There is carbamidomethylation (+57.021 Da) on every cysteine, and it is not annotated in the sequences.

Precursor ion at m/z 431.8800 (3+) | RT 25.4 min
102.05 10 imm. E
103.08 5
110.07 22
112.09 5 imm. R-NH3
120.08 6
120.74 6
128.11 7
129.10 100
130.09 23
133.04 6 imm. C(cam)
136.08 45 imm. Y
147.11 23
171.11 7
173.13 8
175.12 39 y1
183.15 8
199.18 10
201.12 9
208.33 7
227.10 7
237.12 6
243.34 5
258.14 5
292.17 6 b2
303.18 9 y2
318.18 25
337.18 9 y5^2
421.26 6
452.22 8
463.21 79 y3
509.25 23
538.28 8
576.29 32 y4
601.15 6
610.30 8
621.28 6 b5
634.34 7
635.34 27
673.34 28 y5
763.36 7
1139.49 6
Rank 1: YKEAEPLCQR, firm, 99%
Theoretical neutral mass: 1292.6183 Da | Mass error: -0.1 ppm | Intensity explained: 41% | Bonds covered: 6 of 9 | From protein: Kinesin light chain 4 (KLC4, Q9NSK0) | Residues: 311-320 | Order taken from the database: Y1-K2, E3-E5

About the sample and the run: Material from Homo sapiens was analysed. Sample conditions: run type: fraction series; material: kidney cortex biopsy, pooled; fraction: gel slice 11. The peptides come from proteins digested with trypsin. Spectra from Q Exactive HF.